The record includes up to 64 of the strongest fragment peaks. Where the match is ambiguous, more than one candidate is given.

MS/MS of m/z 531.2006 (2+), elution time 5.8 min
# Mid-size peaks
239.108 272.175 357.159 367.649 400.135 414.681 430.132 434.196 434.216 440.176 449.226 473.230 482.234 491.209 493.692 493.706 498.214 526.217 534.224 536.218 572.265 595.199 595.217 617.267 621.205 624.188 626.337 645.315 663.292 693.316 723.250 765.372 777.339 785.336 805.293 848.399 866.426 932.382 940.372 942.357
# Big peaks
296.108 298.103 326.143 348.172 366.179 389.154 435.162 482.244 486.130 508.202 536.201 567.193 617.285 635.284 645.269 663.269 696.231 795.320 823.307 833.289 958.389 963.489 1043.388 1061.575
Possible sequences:
1. EVHC[Carbamidomethyl]HC[Carbamidomethyl]YG (confident)
Precursor mass error: +1.1 ppm
Bond coverage: 6 of 7
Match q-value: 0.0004
Ion assignments:
  239.11 y2
  536.20 y4
  696.23 y5
  833.29 y6
  366.18 b3
  526.22 b4
  663.27 b5
  823.31 b6
  493.69 b7++
  348.17 b3-H2O
  508.20 b4-H2O
  645.27 b5-H2O
  805.29 b6-H2O
  635.28 a5
  435.16 internal HC[Carbamidomethyl]H

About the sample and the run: Organism of origin: Arabidopsis thaliana. Cleaved with trypsin. Spectra were recorded on timsTOF Pro using CID fragmentation.